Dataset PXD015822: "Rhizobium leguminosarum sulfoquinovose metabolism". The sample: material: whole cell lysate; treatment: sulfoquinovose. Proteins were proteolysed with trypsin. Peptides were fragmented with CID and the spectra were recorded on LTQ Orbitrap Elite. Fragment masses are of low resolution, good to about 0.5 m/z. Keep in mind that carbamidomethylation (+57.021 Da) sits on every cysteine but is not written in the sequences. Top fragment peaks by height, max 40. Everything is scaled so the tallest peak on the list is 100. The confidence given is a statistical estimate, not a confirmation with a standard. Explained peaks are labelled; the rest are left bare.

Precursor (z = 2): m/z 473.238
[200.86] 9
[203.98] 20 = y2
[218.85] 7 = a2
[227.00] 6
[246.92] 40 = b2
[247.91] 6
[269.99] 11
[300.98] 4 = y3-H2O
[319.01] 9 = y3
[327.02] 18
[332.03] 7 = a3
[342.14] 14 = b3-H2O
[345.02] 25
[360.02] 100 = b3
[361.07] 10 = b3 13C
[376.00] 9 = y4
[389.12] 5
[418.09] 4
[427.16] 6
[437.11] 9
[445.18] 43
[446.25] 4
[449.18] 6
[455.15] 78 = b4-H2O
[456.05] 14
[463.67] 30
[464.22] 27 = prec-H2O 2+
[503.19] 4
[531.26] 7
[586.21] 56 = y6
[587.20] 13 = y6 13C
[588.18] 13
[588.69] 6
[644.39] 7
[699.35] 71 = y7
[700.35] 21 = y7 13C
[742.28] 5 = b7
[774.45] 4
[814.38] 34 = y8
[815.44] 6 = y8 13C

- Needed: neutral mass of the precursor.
  Taking the proton mass 1.00728 off the m/z and then multiplying by 2 gives 944.461 Da.

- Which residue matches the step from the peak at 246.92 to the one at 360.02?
  A gap of 113.10 fits leucine or isoleucine (L/I), residue mass 113.08.

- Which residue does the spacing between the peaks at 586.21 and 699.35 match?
  The match is leucine or isoleucine (L/I): gap 113.14, residue mass 113.08.

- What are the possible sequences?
  MDIIPGDGK [98%]

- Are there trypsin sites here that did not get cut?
  No.

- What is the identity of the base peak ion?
  The identity of the m/z 360.02 peak is b3: the first 3 residues (MDI), charge 1+.

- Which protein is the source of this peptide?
  ABC transporter substrate-binding protein (HLI17_05565, A0A7Y2W421, Rhizobium laguerreae), residues 412 to 420.